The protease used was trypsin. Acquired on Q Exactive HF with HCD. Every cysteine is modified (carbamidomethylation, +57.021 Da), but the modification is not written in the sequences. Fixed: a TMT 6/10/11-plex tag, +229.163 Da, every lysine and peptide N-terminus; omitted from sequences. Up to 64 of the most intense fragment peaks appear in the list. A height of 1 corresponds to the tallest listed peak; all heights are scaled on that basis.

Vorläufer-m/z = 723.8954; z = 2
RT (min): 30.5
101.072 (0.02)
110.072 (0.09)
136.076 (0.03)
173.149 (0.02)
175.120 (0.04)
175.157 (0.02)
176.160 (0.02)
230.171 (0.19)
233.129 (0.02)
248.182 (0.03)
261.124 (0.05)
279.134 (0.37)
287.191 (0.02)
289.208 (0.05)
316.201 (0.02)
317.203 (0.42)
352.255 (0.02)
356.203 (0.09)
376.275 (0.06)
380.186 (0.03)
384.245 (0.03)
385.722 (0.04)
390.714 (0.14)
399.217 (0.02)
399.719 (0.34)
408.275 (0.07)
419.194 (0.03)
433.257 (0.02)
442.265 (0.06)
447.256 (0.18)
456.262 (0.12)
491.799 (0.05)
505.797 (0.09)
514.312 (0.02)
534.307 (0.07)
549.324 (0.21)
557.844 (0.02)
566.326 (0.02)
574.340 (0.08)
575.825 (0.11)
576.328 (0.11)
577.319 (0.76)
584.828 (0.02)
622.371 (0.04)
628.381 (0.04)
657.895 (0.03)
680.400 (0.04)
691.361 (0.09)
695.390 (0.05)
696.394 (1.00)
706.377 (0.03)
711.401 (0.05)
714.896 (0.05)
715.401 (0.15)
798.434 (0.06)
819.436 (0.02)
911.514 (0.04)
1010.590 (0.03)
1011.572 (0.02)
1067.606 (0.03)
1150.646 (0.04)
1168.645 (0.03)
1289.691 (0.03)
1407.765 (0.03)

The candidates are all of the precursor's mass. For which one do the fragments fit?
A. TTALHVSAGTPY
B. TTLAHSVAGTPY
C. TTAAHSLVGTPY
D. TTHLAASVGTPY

C fits best.

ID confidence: secure, 99%
Fragment assignments: 279.134 [y2], 399.719 [b6++], 230.171 [cleaved tag], 447.256 [b7-H2O++], 390.714 [b6-H2O++], 456.262 [b7++], 576.328 [b10-H2O++ 13C], 575.825 [b10-H2O++], 505.797 [b8++], 110.072 [imm. H], 574.340 [b4], 534.307 [b9++], 798.434 [b6], 711.401 [b5], 261.124 [y2-H2O], 714.896 [precursor-H2O++], 911.514 [b7], 1150.646 [b10-H2O], 1010.590 [b8], 136.076 [imm. Y], 380.186 [y3], 419.194 [y4-H2O], 1067.606 [b9], 1168.645 [b10], 584.828 [b10++]